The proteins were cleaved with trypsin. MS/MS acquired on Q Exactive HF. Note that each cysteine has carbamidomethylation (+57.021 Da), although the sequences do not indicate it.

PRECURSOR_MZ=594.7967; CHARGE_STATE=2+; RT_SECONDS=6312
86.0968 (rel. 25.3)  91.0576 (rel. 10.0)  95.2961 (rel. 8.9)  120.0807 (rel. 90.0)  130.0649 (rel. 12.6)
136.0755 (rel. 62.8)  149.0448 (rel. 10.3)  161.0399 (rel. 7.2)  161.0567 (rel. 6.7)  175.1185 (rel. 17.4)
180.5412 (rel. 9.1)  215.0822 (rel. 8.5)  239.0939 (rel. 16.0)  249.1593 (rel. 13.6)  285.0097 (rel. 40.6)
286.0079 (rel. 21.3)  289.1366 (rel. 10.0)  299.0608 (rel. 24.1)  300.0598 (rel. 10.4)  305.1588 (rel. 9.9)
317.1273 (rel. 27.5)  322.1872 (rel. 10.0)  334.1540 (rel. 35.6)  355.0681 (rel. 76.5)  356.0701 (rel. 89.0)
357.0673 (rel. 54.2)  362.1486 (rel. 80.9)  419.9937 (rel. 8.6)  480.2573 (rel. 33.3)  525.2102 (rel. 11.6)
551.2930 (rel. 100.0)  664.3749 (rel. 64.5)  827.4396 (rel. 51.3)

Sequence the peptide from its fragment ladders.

Precursor record: m/z 594.7967 | charge 2+ | neutral mass 1187.579 Da.

y ions, from the C-terminus, starting at water plus a proton (19.018):
y1 175.1185: +156.1007 = R
y2 322.1872: +147.0687 = F
y4 480.2573: +158.0701 = a gap, perhaps A + S, or G + T
y5 551.2930: +71.0357 = A
y6 664.3749: +113.0819 = L/I
y7 827.4396: +163.0647 = Y
Subtracting the last y ion from MH+: 361.15 = a gap, not read here

b series, read from the N-terminus, starting from a proton (1.007):
b1 215.0822: +214.0749 = W with the terminal +27.99
b2 362.1486: +147.0664 = F
b3 525.2102: +163.0616 = Y

That gives (+27.99)-WFYLA(158.0701 Da)FR; these steps do not settle the rest. Read L as L or I.

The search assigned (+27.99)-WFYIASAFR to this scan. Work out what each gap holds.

SA accounts for the 158.0701 gap (calc. 158.069).
Total: 1187.576 Da calculated, 1187.579 Da from the precursor.

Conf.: 90%
Peak labels: 175.1185 [y1], 322.1872 [y2], 480.2573 [y4], 551.2930 [y5], 664.3749 [y6], 827.4396 [y7], 215.0822 [b1], 362.1486 [b2], 525.2102 [b3], 305.1588 [y2-NH3], 334.1540 [a2], 86.0968 [immonium L/I], 120.0807 [immonium F], 136.0755 [immonium Y]